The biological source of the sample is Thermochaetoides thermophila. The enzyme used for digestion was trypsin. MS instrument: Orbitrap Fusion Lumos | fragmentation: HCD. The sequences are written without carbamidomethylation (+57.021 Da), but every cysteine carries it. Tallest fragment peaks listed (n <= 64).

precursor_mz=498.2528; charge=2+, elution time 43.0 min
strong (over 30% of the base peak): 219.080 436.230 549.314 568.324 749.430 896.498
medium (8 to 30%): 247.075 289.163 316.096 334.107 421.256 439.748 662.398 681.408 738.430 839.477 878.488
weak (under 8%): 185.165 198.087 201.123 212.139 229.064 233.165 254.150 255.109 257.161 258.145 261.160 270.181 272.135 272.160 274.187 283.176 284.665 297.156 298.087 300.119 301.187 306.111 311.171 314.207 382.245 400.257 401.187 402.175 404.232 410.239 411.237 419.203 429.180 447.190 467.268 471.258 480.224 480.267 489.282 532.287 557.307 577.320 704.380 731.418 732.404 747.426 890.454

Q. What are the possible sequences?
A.
#1 DMSILFNR, 0.99

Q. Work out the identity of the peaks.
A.
289.16: y2 +NR
436.23: y3 +F
549.31: y4 +L
662.40: y5 +I
749.43: y6 +S
247.08: b2 +DM
334.11: b3 +S
447.19: b4 +I
272.14: y2-NH3
419.20: y3-NH3
532.29: y4-NH3
731.42: y6-H2O
732.40: y6-NH3
229.06: b2-H2O
316.10: b3-H2O
429.18: b4-H2O
219.08: a2
306.11: a3
201.12: internal SI
233.17: internal LF-CO
261.16: internal LF
314.21: internal SIL

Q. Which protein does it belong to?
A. NADH-ubiquinone oxidoreductase chain 2 (CTHT_m000270, G1DJ98, Chaetomium thermophilum), residues 20 to 27.